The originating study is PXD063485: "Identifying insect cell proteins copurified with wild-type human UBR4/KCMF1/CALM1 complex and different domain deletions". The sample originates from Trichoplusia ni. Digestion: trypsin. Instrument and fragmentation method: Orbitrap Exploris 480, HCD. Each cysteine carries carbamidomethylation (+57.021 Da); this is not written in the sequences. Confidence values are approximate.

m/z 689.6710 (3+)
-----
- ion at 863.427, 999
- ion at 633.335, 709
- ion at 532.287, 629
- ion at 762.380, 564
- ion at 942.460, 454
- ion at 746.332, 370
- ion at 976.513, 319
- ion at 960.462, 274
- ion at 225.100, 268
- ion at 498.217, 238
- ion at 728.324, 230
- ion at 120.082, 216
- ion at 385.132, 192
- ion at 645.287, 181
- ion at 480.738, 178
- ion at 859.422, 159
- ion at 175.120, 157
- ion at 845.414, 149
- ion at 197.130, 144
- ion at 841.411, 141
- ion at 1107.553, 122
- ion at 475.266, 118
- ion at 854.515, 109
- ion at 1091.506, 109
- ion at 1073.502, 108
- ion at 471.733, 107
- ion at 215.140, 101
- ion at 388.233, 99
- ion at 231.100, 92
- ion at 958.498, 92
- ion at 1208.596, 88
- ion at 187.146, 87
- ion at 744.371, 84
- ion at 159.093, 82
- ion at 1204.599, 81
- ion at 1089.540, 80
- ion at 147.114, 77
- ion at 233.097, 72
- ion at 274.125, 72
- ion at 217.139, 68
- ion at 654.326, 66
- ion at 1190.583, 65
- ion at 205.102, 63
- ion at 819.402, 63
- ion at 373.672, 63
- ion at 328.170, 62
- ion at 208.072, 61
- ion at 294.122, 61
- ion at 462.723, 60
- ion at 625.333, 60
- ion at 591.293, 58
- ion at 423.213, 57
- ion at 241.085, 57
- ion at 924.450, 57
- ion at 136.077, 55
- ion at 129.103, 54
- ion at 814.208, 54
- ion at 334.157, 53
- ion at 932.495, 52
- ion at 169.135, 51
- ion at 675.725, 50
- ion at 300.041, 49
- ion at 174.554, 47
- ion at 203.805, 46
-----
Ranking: {"SHCIFTITMLTETGSGGVR": "near certain"}
Calculated monoisotopic mass: 2065.9925 Da
Mass error: -0.6 ppm
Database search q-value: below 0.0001
Species: Trichoplusia ni
Observed mass: 2065.991 Da
Order taken from the database: S1-H2, G16-V18
Labelled peaks:
-----
- ion at 863.427, 999 <y9>
- ion at 633.335, 709 <y7>
- ion at 532.287, 629 <y6>
- ion at 762.380, 564 <y8>
- ion at 942.460, 454 <b8-H2O>
- ion at 746.332, 370 <b6>
- ion at 976.513, 319 <y10>
- ion at 960.462, 274 <b8>
- ion at 225.100, 268 <b2>
- ion at 498.217, 238 <b4>
- ion at 728.324, 230 <b6-H2O>
- ion at 120.082, 216 <immonium F>
- ion at 385.132, 192 <b3>
- ion at 645.287, 181 <b5>
- ion at 480.738, 178 <b8²⁺>
- ion at 859.422, 159 <b7>
- ion at 175.120, 157 <y1>
- ion at 845.414, 149 <y9-H2O>
- ion at 197.130, 144 <internal TI-H2O>
- ion at 841.411, 141 <b7-H2O>
- ion at 1107.553, 122 <y11>
- ion at 475.266, 118 <y5>
- ion at 854.515, 109 <none>
- ion at 1091.506, 109 <b9>
- ion at 1073.502, 108 <b9-H2O>
- ion at 471.733, 107 <b8-H2O²⁺>
- ion at 215.140, 101 <internal TI>
- ion at 388.233, 99 <y4>
- ion at 231.100, 92 <internal TE>
- ion at 958.498, 92 <y10-H2O>
- ion at 1208.596, 88 <y12>
- ion at 187.146, 87 <internal TI-CO>
- ion at 744.371, 84 <y8-H2O>
- ion at 159.093, 82 <none>
- ion at 1204.599, 81 <b10>
- ion at 1089.540, 80 <y11-H2O>
- ion at 147.114, 77 <none>
- ion at 233.097, 72 <internal TM>
- ion at 274.125, 72 <internal CI>
- ion at 217.139, 68 <none>
- ion at 654.326, 66 <none>
- ion at 1190.583, 65 <y12-H2O>
- ion at 205.102, 63 <internal TM-CO>
- ion at 819.402, 63 <none>
- ion at 373.672, 63 <b6²⁺>
- ion at 328.170, 62 <none>
- ion at 208.072, 61 <none>
- ion at 294.122, 61 <none>
- ion at 462.723, 60 <none>
- ion at 625.333, 60 <none>
- ion at 591.293, 58 <none>
- ion at 423.213, 57 <y9-H2O²⁺>
- ion at 241.085, 57 <none>
- ion at 924.450, 57 <none>
- ion at 136.077, 55 <none>
- ion at 129.103, 54 <none>
- ion at 814.208, 54 <none>
- ion at 334.157, 53 <none>
- ion at 932.495, 52 <none>
- ion at 169.135, 51 <none>
- ion at 675.725, 50 <none>
- ion at 300.041, 49 <none>
- ion at 174.554, 47 <none>
- ion at 203.805, 46 <none>
-----